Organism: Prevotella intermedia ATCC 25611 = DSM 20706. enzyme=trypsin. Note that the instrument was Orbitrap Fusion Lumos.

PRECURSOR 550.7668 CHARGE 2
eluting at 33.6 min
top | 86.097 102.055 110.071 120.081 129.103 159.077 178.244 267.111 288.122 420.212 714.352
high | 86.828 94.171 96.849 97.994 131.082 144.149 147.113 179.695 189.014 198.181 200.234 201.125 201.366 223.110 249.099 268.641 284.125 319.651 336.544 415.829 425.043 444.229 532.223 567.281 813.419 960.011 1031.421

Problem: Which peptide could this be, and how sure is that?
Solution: {"TGEVFFGTDK": 0.99}

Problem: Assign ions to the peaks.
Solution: {"714.352": "y6", "159.077": "b2", "288.122": "b3", "129.103": "y1-H2O", "120.081": "imm. F", "102.055": "imm. E", "420.212": "y4", "131.082": "a2", "147.113": "y1", "567.281": "y5", "813.419": "y7"}

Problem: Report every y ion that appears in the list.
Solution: y1, y4, y5, y6 and y7.

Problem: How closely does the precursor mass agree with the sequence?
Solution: From the calculated m/z, 550.7666, an error of +0.4 ppm follows.

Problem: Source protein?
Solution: Por secretion system protein (CTM58_08000, A0A2M8TVR2), residues 561 to 570; number of other genes with the same peptide: 13.

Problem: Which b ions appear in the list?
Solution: b2 and b3.